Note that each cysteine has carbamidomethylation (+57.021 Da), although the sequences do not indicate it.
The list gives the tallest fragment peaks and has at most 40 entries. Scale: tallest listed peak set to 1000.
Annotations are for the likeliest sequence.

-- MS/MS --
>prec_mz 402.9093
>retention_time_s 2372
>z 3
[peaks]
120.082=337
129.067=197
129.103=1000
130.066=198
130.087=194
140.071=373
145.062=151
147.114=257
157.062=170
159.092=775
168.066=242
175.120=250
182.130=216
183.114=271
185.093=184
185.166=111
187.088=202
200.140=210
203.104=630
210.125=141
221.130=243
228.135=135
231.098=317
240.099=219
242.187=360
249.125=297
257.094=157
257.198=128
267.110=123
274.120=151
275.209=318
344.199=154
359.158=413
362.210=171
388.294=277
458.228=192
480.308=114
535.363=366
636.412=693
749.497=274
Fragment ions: 147.114: y1, 275.209: y2, 388.294: y3, 535.363: y4, 636.412: y5, 749.497: y6, 231.098: b2, 359.158: b3, 458.228: b4, 129.103: y1-H2O, 130.087: y1-NH3, 257.198: y2-H2O, 203.104: a2, 344.199: ITF-H2O internal, 362.210: ITF internal, 120.082: imm(F)
Peptide: TEQVITFLKK (very high, 99%)
Modifications: none
Formula: C56H95N13O16
Share of listed intensity explained: 51%
Cleavages seen: 8 of 9
Protein's organism: Homo sapiens
Measured neutral mass: 1205.706 Da

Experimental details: The origin of the sample is Homo sapiens. Digestion enzyme: trypsin. Fragmented by HCD.